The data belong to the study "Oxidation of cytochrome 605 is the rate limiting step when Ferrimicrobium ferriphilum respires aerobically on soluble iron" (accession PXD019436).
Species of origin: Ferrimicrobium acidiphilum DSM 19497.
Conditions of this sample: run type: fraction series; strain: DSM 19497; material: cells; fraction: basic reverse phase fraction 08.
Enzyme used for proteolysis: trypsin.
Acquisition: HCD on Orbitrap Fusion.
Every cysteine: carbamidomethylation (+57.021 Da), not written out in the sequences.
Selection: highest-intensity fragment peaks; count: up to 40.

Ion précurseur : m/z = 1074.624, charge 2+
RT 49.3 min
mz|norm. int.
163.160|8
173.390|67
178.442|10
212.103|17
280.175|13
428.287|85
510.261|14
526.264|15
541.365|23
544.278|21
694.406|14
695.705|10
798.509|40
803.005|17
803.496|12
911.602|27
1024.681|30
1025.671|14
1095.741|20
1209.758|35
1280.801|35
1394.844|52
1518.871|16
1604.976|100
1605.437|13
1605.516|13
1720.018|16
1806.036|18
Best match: ASALSNPINANALLGSILPALK (good)
Modified residues: none; Molecular formula: C96H166N26O29; Calculated mass: 2147.2314 Da; Bond coverage: 10 of 21; Source protein: Putative transcriptional regulator YvhJ (yvhJ, A0A0D8FXJ1); Location: 274-295; Taxon: Ferrimicrobium acidiphilum; Order not fixed by the main ion series: A1-L4, S5-N6, P7-I8, N11-A12, G15-I17, P19-K22
What each peak is:
- b3-H2O, 212.10
- y4, 428.29
- b6-H2O, 526.26
- y5, 541.37
- b6, 544.28
- y8, 798.51
- y16²⁺, 803.01
- y9, 911.60
- y10, 1024.68
- y12, 1209.76
- y13, 1280.80
- y14, 1394.84
- y16, 1604.98
- y18, 1806.04